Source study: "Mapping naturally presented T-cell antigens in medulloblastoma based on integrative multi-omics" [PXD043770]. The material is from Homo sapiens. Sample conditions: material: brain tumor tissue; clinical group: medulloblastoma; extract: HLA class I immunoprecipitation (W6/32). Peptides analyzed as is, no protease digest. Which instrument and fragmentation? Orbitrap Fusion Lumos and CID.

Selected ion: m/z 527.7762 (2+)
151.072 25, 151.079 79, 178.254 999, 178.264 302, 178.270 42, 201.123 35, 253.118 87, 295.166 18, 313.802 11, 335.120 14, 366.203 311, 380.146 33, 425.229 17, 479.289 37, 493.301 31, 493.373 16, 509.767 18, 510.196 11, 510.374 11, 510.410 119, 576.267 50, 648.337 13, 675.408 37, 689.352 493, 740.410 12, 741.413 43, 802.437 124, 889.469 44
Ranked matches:
1. SEYPVILSF [0.99]
Calculated mass: 1053.5383 Da | Precursor error: -0.4 ppm | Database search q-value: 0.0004 | From protein: 1-phosphatidylinositol 4,5-bisphosphate phosphodiesterase beta-4 (PLCB4, Q15147) | Location: 400-408 | Species: Homo sapiens | Observed mass: 1053.538 Da | Residues the ladder does not order: S1-Y3, P4-V5
Annotation:
151.072 25 n/a, 151.079 79 n/a, 178.254 999 n/a, 178.264 302 n/a, 178.270 42 n/a, 201.123 35 internal-LS, 253.118 87 y2, 295.166 18 n/a, 313.802 11 n/a, 335.120 14 n/a, 366.203 311 y3, 380.146 33 b3, 425.229 17 n/a, 479.289 37 y4, 493.301 31 n/a, 493.373 16 n/a, 509.767 18 n/a, 510.196 11 n/a, 510.374 11 n/a, 510.410 119 n/a, 576.267 50 b5, 648.337 13 n/a, 675.408 37 y6, 689.352 493 b6, 740.410 12 n/a, 741.413 43 n/a, 802.437 124 b7, 889.469 44 b8